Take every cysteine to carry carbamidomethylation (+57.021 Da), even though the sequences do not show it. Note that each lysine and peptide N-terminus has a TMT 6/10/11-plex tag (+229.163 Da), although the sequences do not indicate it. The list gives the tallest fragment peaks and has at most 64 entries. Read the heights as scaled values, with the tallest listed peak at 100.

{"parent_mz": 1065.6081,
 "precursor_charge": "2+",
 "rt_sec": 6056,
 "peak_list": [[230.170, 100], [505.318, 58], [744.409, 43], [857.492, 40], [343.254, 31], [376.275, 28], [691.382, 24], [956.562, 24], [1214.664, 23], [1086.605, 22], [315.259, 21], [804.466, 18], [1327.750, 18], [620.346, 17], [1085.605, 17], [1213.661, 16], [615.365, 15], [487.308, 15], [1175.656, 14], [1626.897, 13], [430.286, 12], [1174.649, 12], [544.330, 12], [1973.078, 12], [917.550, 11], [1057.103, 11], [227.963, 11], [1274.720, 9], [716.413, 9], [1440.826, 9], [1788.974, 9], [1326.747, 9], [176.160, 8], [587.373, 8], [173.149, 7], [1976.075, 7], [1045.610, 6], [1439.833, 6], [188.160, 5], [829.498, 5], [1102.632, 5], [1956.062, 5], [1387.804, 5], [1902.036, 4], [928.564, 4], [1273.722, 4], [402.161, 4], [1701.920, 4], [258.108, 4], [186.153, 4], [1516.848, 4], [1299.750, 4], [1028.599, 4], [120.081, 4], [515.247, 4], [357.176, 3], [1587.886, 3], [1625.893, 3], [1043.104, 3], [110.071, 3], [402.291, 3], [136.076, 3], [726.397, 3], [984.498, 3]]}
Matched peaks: {"230.170": "intact tag", "258.108": "int EQ", "315.259": "a1", "343.254": "b1", "357.176": "int VEQ", "376.275": "y1", "402.291": "a2", "430.286": "b2", "487.308": "b3", "505.318": "y2", "544.330": "b4", "587.373": "a5", "615.365": "b5", "620.346": "y3", "691.382": "y4", "716.413": "a6", "726.397": "b6-H2O", "744.409": "b6", "804.466": "y5", "829.498": "a7", "857.492": "b7", "917.550": "y6", "928.564": "a8", "956.562": "b8", "1045.610": "y7", "1085.605": "b9", "1086.605": "b9 M+1", "1174.649": "y8", "1175.656": "y8 M+1", "1213.661": "b10", "1214.664": "b10 M+1", "1273.722": "y9", "1326.747": "b11", "1439.833": "b12", "1440.826": "b12 M+1", "1625.893": "b14"}
Sequences that fit:
1. LSGGAELVEQLLAN[+0.9840]EK, 99%
Mods: deamidation on N14 | Molecular formula: C88[13C]8H162N20[15N]2O31 | Monoisotopic mass: 2129.1985 Da | Precursor mass error: +1.5 ppm | Intensity explained: 79% | Backbone bonds with an ion: 15 of 15 | Measured neutral mass: 2129.202 Da

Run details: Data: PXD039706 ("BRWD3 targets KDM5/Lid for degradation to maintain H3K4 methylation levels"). The sample was sourced from Drosophila melanogaster. Sample conditions: material: embryos; time: 18-24 h after egg laying; extract: anti-HA immunoprecipitation; mixed conditions: BRWD3-HA IP and Oregon-R control IP, 3 replicates each. Digestion enzyme: trypsin. Precursors were fragmented using HCD; instrument: Orbitrap Fusion.